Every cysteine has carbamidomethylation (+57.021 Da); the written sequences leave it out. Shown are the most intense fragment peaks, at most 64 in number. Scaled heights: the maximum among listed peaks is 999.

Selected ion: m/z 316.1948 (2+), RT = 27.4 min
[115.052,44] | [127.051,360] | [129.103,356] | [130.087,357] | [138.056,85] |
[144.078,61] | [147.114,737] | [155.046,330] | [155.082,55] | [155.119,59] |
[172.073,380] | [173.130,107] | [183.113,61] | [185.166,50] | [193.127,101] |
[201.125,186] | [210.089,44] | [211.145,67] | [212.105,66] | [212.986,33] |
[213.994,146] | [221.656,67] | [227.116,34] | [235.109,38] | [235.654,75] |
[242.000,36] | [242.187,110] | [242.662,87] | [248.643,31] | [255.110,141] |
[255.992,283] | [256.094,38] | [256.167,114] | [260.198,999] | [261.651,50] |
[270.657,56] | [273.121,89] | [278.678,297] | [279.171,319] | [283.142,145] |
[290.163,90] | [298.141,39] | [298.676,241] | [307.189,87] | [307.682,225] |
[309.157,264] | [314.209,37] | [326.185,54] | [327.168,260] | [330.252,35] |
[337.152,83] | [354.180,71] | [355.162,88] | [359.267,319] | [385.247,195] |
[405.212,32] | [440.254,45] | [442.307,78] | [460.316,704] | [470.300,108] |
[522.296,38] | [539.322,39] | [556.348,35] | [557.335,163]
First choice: GNTVLK (confidence 90%)
Chemical formula: C27H50N8O9 | Mass error: +7.9 ppm | Matched intensity: 64% | Order not fixed by the main ion series: G1-N2
Explained peaks:
129.103	y1-H2O
130.087	y1-NH3
144.078	a2
147.114	y1
155.046	b2-NH3
172.073	b2
173.130	TV-CO internal
183.113	TV-H2O internal
201.125	TV internal
221.656	y4-H2O^2
242.187	y2-H2O
255.110	b3-H2O
256.094	b3-NH3
260.198	y2
273.121	b3
278.678	y5-H2O^2
279.171	y5-NH3^2
307.189	precursor-H2O^2
307.682	precursor-NH3^2
314.209	TVL internal
354.180	b4-H2O
355.162	b4-NH3
359.267	y3
442.307	y4-H2O
460.316	y4
556.348	y5-H2O
557.335	y5-NH3

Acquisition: Organism of origin: Homo sapiens. Note that fragmentation was by HCD.